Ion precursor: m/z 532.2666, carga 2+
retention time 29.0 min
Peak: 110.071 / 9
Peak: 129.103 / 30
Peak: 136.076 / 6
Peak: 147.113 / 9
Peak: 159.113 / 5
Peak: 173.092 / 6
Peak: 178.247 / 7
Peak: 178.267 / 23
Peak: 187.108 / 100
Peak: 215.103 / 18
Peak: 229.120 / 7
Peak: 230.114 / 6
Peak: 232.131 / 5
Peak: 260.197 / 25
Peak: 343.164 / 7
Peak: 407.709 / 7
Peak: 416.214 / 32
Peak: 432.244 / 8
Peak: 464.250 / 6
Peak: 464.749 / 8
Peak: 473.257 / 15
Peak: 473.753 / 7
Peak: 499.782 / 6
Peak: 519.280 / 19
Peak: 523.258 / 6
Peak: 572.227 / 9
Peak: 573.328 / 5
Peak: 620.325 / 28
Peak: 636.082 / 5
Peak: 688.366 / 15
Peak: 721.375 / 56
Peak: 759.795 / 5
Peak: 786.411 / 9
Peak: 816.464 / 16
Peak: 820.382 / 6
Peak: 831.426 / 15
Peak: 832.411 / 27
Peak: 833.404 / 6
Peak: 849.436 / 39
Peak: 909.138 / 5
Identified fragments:
147.113	y(1) +K
260.197	y(2) +L
432.244	y(4) +GD
519.280	y(5) +S
620.325	y(6) +T
721.375	y(7) +T
849.436	y(8) +Q
215.103	b(2) +DV
343.164	b(3) +Q
129.103	y(1)-H2O
831.426	y(8)-H2O
832.411	y(8)-NH3
416.214	y(8)-H2O^2
187.108	a(2)
523.258	parent-H2O^2
229.120	int. DL
230.114	int. QT
Peptide: DVQTTSGDLK
How sure: high, 99%
PTMs: none
Chemical formula: C43H74N12O19
Backbone bonds with an ion: 7 of 9
Protein match: Mitochondrial nucleoid-associated protein 1 (MTNAP1, Q9BSJ5)
Location: 196-205
Observed mass: 1062.519 Da

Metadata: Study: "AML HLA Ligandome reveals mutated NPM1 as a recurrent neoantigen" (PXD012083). The sample comes from Homo sapiens. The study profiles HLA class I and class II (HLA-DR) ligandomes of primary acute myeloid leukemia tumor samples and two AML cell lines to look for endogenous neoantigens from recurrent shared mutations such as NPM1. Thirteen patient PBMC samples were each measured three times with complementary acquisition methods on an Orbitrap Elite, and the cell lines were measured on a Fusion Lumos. Recorded for this sample: clinical group: acute myeloid leukemia; extract: HLA-bound peptides (immunoprecipitation). No protease step here; the peptides were measured undigested. Fragmentation was carried out by HCD.